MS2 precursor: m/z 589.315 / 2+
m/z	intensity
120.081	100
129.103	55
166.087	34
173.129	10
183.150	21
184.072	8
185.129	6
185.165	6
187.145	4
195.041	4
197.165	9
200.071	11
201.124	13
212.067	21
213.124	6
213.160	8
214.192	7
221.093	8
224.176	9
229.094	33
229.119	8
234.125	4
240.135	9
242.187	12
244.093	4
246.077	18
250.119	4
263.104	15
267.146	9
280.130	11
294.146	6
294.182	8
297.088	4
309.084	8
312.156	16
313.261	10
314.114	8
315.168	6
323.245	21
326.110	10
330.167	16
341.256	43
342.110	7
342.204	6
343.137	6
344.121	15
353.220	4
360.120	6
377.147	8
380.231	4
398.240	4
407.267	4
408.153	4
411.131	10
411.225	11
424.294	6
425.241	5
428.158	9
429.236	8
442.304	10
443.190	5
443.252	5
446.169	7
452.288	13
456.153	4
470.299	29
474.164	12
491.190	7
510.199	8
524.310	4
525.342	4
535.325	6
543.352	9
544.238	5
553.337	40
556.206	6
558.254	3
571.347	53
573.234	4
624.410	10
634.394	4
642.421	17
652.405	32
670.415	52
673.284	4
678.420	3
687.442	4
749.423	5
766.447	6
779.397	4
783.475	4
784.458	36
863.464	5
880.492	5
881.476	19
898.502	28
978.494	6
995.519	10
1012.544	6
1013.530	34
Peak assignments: 166.09 [y1+], 280.13 [y2+], 242.19 [b2+], 341.26 [b3+], 470.30 [b4+], 571.35 [b5+], 670.42 [b6+], 784.46 [b7+], 898.50 [b8+], 1012.54 [b9+], 263.10 [y2-NH3+], 377.15 [y3-NH3+], 491.19 [y4-NH3+], 224.18 [b2-H2O+], 323.25 [b3-H2O+], 452.29 [b4-H2O+], 553.34 [b5-H2O+], 652.41 [b6-H2O+], 766.45 [b7-H2O+], 880.49 [b8-H2O+], 881.48 [b8-NH3+], 995.52 [b9-NH3+], 214.19 [a2+], 313.26 [a3+], 442.30 [a4+], 543.35 [a5+], 642.42 [a6+], 173.13 [TV-CO internal], 185.17 [LV-CO internal], 201.12 [TV internal], 213.16 [LV internal], 229.09 [NN internal], 229.12 [VE internal], 312.16 [VET-H2O internal], 315.17 [TVN internal], 330.17 [VET internal], 342.20 [LVE internal], 343.14 [NNN internal], 429.24 [VETV internal], 443.25 [LVET internal], 120.08 [immonium F]
Hits:
- KLVETVNNNF - 99%
Molecular formula: C52H84N14O17; Share of listed intensity explained: 62%; Bonds covered: 8 of 9; Taxon: Caenorhabditis elegans; Neutral mass: 1176.615 Da; Residues the ladder does not order: K1-L2

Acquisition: The sample comes from Caenorhabditis elegans. Experimental condition: strain: syp-4::ha(ie29); gfp::cosa-1(meIs8); genotype: HA-tagged SYP-4, GFP-tagged COSA-1; material: meiotic nuclei from germline; time: young adult (48 hours after L1); medium: peptone-enriched nematode growth medium with E. coli OP50; treatment: bait: anti-HA antibody (SYP-4::HA); extract: anti-HA immunoprecipitation, in-gel digestion. The digestion used chymotrypsin.